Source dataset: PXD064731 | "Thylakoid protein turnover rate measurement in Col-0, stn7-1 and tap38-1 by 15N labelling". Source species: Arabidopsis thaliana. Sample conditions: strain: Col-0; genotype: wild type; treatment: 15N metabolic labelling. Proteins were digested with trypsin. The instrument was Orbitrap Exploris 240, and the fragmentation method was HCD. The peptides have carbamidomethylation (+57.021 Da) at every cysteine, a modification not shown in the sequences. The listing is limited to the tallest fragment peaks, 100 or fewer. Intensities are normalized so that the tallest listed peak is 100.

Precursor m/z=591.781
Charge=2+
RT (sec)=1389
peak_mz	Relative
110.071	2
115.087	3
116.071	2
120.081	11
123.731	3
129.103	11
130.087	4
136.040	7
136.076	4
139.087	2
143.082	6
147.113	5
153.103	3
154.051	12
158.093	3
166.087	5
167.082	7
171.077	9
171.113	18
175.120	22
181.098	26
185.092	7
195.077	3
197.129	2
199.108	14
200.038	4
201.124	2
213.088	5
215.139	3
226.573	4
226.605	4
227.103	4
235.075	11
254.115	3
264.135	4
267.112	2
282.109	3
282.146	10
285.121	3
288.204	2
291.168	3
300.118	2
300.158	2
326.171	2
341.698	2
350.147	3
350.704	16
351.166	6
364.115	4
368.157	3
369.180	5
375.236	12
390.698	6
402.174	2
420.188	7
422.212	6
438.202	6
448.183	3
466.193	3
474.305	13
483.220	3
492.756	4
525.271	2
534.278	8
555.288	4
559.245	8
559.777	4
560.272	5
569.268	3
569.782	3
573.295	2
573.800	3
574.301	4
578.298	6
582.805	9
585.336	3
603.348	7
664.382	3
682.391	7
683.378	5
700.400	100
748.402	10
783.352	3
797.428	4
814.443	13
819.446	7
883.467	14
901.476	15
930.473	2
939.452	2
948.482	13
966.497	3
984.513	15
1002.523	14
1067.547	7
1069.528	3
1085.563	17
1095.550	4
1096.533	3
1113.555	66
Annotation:
* 129.103 = y1-H2O
* 130.087 = y1-NH3
* 147.113 = y1
* 171.077 = b2-CH4SO
* 235.075 = b2
* 291.168 = y3
* 300.118 = b3-CH4SO
* 364.115 = b3
* 422.212 = y4
* 559.777 = p-CH4SO²⁺
* 578.298 = y6
* 748.402 = y8
* 819.446 = y9
* 930.473 = y10-H2O
* 948.482 = y10
Assignment: SM(ox)EAGIGVMGSK
Confidence: highly likely, 90%
Mods: oxidation on M2; Monoisotopic mass: 1181.5420 Da; Share of listed intensity explained: 13%; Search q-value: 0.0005; Termini: one end was not made by the enzyme; Order taken from the database: S1-M2, G5-I6, G7-V8, G10-S11